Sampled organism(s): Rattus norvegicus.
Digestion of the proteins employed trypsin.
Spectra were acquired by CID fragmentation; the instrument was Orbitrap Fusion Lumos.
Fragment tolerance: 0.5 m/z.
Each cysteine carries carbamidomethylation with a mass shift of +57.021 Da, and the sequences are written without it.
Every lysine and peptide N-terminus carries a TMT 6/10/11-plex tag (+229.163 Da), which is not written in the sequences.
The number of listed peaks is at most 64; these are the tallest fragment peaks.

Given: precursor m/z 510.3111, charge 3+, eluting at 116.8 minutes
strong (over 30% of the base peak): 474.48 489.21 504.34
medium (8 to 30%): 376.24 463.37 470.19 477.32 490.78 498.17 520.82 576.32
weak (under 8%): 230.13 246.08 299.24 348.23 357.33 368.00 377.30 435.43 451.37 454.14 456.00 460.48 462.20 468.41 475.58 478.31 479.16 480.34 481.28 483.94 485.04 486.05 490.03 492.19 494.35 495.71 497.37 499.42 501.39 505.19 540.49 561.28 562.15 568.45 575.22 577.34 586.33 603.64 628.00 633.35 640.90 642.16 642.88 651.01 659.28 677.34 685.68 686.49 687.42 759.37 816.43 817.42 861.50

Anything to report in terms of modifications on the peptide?
No, nothing to report.

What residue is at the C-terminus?
K, lysine.

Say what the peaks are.
376.24 → y1
489.21 → y2
576.32 → y3
561.28 → b3
759.37 → b5
816.43 → b6
477.32 → b7²⁺
504.34 → prec-H2O³⁺
377.30 → y1 isotope
490.03 → y2 isotope
817.42 → b6 isotope

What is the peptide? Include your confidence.
FIAPTGHSLK (0.99)

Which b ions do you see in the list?
b3, b5, b6 and b7.

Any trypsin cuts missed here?
None were missed.